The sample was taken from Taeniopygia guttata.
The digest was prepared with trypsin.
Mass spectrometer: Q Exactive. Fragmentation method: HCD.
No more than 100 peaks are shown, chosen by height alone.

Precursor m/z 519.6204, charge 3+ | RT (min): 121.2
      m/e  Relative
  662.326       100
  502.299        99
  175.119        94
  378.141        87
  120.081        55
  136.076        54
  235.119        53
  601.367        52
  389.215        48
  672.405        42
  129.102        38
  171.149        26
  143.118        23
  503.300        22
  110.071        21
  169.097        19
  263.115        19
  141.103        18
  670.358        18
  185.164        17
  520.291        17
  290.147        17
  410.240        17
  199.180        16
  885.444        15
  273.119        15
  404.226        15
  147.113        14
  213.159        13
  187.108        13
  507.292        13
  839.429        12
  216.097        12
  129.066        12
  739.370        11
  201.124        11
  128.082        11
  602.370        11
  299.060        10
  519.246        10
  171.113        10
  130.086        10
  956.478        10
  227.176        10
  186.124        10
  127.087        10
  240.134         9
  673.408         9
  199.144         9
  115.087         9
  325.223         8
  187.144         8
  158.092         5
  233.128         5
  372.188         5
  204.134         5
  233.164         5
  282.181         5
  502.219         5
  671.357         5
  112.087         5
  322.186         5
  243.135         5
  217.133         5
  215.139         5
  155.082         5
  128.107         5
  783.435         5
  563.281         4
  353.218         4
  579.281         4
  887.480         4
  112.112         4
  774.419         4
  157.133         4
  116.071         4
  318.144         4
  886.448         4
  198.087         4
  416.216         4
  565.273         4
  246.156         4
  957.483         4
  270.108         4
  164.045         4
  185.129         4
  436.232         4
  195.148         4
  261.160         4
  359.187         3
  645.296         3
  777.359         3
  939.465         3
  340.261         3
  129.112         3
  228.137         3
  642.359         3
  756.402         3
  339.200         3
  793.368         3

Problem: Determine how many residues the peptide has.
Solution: It contains 15 residues.

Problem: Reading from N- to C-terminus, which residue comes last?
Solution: That is arginine (R).

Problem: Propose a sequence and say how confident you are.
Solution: {"APALGPYSQAVLVDR": "confident, 99%"}

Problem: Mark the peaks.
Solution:
ion	m/z
y4	502.299
y1	175.119
imm. Y	136.076
y5	601.367
y3	389.215
y6	672.405
internal LG-CO	143.118
y4 isotope	503.300
b2	169.097
a2	141.103
b7	670.358
internal VL-CO	185.164
y2	290.147
b5	410.240
b9	885.444
y2-NH3	273.119
internal VL	213.159
b6	507.292
internal SQ	216.097
b8-H2O	739.370
y5 isotope	602.370
internal LG	171.113
b10	956.478
internal GP-CO	127.087
b3	240.134
y6 isotope	673.408
a4	325.223
y1-NH3	158.092
y3-NH3	372.188
internal PAL	282.181
b7 isotope	671.357
imm. R-NH3	112.087
internal GP	155.082
y7-NH3	783.435
b4	353.218
internal AL-CO	157.133
internal GPY	318.144
b9 isotope	886.448
internal SQ-H2O	198.087
b10 isotope	957.483
internal AL	185.129
b10-NH3	939.465
imm. R	129.112
a7	642.359
internal PALG	339.200

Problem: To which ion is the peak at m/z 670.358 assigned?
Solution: You are looking at b7 at m/z 670.358, which corresponds to the first 7 residues (APALGPY), charge 1+.

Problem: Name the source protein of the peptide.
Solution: 2-iminobutanoate/2-iminopropanoate deaminase (RIDA, A0A674GFP9), residues 65 to 79.